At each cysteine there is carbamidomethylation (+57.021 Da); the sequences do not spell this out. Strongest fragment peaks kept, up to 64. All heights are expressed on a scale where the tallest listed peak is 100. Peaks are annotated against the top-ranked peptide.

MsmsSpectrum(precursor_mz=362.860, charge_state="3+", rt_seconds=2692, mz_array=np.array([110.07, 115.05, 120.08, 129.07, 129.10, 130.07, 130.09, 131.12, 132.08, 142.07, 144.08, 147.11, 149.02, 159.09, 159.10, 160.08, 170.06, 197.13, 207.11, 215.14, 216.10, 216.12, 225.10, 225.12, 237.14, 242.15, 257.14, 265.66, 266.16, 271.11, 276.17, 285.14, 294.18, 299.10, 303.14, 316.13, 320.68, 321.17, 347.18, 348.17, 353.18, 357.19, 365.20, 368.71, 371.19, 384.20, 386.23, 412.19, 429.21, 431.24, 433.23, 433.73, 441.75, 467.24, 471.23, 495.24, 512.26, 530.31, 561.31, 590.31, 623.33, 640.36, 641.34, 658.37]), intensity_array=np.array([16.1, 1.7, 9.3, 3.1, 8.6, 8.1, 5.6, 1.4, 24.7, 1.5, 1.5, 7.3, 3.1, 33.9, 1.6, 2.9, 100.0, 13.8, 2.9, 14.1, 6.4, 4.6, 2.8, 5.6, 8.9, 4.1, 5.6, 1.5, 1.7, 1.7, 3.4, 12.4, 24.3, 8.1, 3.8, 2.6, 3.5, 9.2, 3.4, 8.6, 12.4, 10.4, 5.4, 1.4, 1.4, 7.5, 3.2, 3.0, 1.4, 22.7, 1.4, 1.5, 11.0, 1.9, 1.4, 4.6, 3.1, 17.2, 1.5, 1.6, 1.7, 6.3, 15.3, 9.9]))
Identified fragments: y1 (147.11); y2 (294.18); y3 (431.24); y3 2+ (216.12); y4 (530.31); y4 2+ (265.66); y5 (658.37); y6 2+ (386.23); b2 (316.13); b3 (429.21); y1-H2O (129.10); y1-NH3 (130.09); y2-H2O (276.17); y5-NH3 (641.34); y5-NH3 2+ (321.17); y7-H2O 2+ (441.75); precursor-NH3 3+ (357.19); internal ELQ-H2O (353.18); internal QVH (365.20); internal ELQ (371.19); internal QVHF (512.26); H immonium (110.07); F immonium (120.08); W immonium (159.09)
Peptide call: WELQVHFK, probability 90%
Mods: none
Chemical formula: C53H75N13O12
Calculated monoisotopic mass: 1085.5658 Da
Matched intensity: 45%
Cleavages seen: 6 of 7
Protein match: VIP36-like protein (LMAN2L, Q9H0V9)
Order taken from the database: W1-E2

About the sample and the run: Biological source: Homo sapiens. Method used for fragmentation: HCD.